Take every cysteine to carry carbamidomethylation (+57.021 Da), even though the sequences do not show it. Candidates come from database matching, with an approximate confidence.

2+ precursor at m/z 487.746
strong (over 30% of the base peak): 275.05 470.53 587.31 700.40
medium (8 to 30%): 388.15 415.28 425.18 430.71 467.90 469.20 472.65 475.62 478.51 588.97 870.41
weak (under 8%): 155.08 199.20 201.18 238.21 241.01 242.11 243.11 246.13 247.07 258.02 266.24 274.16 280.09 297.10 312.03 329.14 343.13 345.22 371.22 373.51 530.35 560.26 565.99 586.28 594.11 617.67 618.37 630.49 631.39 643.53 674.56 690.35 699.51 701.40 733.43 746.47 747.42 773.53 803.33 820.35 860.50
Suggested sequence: NCIGDFLK[+8.0142]
Match probability: 0.99
Close rivals: none
Matched intensity: 61%; Protein: Cullin-associated NEDD8-dissociated protein 1 (CAND1, Q86VP6); Taxon: Homo sapiens; Neutral mass: 973.477 Da
Ions assigned: 155.08 (y1), 247.07 (a2), 258.02 (b2-NH3), 275.05 (b2), 371.22 (b3-NH3), 388.15 (b3), 415.28 (y3), 430.71 (y7++), 478.51 (parent-H2O++), 530.35 (y4), 560.26 (b5), 587.31 (y5), 700.40 (y6), 701.40 (y6 13C), 803.33 (b7-NH3), 820.35 (b7)

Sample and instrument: The sample was obtained from Homo sapiens. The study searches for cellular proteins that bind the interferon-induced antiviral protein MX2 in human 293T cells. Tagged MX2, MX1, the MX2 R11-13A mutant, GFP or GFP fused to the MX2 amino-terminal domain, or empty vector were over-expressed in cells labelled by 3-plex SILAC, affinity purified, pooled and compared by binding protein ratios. SILAC-labelled 293T cells transfected with tagged constructs; streptavidin affinity purification; pooled samples on SDS-PAGE, in-gel trypsin digestion; nanoLC C18 reversed phase, Orbitrap Velos Pro, data-dependent Top20 CID. Sample conditions: strain: 293T; material: cell lysate; extract: streptavidin affinity purification. Enzyme used for proteolysis: trypsin. MS used: LTQ Orbitrap Velos. Fragments were measured at unit resolution, so match them within 0.5 m/z.